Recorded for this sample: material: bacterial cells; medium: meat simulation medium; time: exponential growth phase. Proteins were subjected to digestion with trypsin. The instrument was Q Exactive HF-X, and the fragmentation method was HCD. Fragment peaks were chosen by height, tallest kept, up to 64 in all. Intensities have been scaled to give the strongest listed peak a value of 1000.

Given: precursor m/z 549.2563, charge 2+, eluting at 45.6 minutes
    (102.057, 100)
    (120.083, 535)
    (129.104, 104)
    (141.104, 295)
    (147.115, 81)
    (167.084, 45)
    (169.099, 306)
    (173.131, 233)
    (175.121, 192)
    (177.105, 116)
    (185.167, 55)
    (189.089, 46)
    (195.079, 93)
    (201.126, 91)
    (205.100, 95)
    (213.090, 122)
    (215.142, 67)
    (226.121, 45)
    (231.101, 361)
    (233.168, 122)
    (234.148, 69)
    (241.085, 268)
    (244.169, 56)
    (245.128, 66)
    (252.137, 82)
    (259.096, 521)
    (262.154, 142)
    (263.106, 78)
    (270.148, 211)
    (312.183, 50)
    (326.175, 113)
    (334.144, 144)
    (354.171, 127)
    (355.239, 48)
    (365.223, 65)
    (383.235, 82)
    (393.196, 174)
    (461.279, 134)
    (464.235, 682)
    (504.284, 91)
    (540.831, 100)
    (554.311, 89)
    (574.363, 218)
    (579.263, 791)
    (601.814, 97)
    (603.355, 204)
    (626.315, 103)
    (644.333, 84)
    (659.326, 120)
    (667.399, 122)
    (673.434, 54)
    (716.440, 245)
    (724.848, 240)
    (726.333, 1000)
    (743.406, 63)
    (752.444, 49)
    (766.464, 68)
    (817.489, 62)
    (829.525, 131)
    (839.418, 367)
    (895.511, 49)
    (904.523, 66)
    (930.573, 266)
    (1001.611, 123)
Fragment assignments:
* 102.06 = a1
* 120.08 = imm F
* 175.12 = y1
* 231.10 = a2
* 241.09 = b2-H2O
* 245.13 = y2-NH3
* 259.10 = b2
* 262.15 = y2
* 263.11 = int(FD)
* 334.14 = int(FDA)
* 354.17 = b3-H2O
* 393.20 = y3
* 464.24 = y4
* 579.26 = y5
* 726.33 = y6
* 839.42 = y7
Proposed peptide: EEIFDAMSR (prob. 99%)
Precursor error: +11.0 ppm | Bonds covered: 7 of 8 | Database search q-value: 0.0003 | Residues whose order the peaks leave open: none
Probable co-eluting peptide: KVDEATVSGSVLSNLK, 3+, precursor 549.64. Ions: y1 147.12, y4 461.28, y5 574.36, b6 644.33, y6 673.43, b7 743.41, y8 817.49, y9 904.52